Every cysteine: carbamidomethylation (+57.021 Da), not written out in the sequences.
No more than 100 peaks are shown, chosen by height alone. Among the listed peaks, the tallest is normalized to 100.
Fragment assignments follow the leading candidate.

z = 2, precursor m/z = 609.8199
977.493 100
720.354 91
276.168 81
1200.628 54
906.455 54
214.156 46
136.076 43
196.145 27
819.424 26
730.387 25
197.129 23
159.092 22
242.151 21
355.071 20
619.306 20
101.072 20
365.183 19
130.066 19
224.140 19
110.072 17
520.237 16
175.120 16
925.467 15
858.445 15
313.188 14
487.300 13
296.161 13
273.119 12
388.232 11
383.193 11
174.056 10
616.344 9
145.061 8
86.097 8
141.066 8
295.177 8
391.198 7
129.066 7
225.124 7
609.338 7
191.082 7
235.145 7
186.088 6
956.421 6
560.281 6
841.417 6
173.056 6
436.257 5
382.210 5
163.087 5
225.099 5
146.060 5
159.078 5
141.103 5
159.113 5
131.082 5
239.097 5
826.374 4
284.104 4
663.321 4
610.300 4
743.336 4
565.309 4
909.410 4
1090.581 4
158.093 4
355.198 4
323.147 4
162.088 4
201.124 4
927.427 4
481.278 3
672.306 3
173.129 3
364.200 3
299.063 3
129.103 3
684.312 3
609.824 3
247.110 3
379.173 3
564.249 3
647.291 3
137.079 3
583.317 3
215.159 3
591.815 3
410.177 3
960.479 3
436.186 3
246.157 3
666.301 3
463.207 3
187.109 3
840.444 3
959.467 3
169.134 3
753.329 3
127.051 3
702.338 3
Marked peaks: y1 = 175.120 | y2 = 276.168 | y3 = 391.198 | y4 = 520.237 | y5 = 619.306 | y6 = 720.354 | y7 = 819.424 | y8 = 906.455 | y9 = 977.493 | y10 = 1090.581 | b2 = 242.151 | b3 = 313.188 | y1-NH3 = 158.093 | y6-H2O = 702.338 | b2-H2O = 224.140 | b2-NH3 = 225.124 | b3-H2O = 295.177 | b3-NH3 = 296.161 | b4-H2O = 382.210 | b4-NH3 = 383.193 | b5-H2O = 481.278 | b6-NH3 = 583.317 | b9-H2O = 925.467 | a1 = 101.072 | a2 = 214.156 | precursor^2 = 609.824 | int AS-CO = 131.082 | int AS-H2O = 141.066 | int AS = 159.078 | int SV-CO = 159.113 | int VT-CO = 173.129 | int SV = 187.109 | int VT = 201.124 | Imm-L/I = 86.097 | a2 M+1 = 215.159
Leading candidate: QLASVTVEDTR (prob. 0.99)
Modifications: none
Molecular formula: C50H87N15O20
Precursor mass error: +0.1 ppm
Explained intensity: 55%
Bond coverage: 10 of 10
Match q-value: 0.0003
Species: Enterobacter cloacae

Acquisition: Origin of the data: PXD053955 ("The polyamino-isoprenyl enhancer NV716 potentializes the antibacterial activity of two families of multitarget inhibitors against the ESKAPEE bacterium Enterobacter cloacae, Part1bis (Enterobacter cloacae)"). organism=Enterobacter cloacae. The sample: strain: ATCC 23355; material: cell lysate; extract: streptavidin enrichment of click-labelled proteins. The enzyme used for digestion was trypsin. Recorded on Q Exactive Plus. Fragments with a clear isotope pattern were recalculated as singly charged ions.